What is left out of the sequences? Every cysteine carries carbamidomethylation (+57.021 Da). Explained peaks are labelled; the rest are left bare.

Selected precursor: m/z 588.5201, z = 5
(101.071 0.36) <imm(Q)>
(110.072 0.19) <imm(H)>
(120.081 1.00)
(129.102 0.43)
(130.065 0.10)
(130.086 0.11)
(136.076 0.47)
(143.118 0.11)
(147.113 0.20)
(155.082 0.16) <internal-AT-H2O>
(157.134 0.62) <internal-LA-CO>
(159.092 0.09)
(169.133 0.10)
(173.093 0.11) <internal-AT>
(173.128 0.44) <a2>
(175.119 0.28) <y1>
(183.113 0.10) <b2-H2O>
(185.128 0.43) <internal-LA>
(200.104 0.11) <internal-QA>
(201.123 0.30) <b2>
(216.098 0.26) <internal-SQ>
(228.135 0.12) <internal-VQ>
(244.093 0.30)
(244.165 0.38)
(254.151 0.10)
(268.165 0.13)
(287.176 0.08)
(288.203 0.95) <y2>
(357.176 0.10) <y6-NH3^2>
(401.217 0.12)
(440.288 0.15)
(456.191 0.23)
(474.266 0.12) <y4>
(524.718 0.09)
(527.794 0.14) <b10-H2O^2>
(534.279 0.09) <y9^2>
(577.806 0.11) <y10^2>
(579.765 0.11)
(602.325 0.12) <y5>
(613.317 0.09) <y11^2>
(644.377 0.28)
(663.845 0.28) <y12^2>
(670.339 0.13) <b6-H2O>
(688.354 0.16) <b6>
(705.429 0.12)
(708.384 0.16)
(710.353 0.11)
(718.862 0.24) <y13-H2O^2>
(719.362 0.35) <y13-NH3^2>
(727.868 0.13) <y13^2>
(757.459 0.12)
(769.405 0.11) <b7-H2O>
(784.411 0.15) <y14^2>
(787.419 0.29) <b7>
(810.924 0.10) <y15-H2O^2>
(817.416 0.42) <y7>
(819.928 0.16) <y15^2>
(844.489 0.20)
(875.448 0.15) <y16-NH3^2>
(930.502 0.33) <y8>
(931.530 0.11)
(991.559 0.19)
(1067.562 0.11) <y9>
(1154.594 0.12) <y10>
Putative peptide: LSKEETVLATVQALQTASHLSQQADLR isolated at M+1
Match confidence: fairly confident, 90%
Other candidates: none
Source protein: Dolichyl-diphosphooligosaccharide--protein glycosyltransferase subunit 2 (RPN2, P04844)
Measured neutral mass: 2937.564 Da (M+1 peak)
Order not fixed by the main ion series: L1-S2, K3-T6, L8-Q12, S21-Q22, A24-D25

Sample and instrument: The sample was taken from Homo sapiens. Experimental condition: material: liver tissue; method: LC-MS/MS, Q Exactive HF. Protein digestion was performed with trypsin. Peptide fragmentation: HCD.